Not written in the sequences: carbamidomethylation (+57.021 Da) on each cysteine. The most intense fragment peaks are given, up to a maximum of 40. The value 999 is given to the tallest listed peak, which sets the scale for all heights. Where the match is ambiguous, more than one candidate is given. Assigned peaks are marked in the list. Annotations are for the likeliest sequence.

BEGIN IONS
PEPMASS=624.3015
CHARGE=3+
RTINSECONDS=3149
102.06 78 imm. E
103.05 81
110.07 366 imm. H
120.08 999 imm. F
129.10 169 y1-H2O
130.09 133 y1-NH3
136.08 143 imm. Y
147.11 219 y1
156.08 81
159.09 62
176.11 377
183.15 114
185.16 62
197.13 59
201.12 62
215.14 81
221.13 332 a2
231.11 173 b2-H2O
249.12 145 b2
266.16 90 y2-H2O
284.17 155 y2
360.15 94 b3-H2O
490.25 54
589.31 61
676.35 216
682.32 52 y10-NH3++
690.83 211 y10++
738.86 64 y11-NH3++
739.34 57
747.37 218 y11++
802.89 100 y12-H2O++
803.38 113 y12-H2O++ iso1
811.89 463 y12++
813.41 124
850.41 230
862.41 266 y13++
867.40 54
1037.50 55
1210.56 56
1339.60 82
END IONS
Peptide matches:
#1 FTEIMNQREQFYHK, probability 90%
Modifications: none; Calculated monoisotopic mass: 1869.8832 Da; Precursor mass error: -0.3 ppm; Intensity explained: 70%; Bond coverage: 6 of 13; From protein: Hydroxymethylglutaryl-CoA synthase, mitochondrial (HMGCS2, P54868); Neutral mass: 1869.883 Da

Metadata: Sample: Homo sapiens. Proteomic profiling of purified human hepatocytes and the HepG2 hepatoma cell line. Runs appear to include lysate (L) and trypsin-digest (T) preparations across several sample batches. Sample details: method: Q Exactive, LC-MS/MS. These are HCD spectra.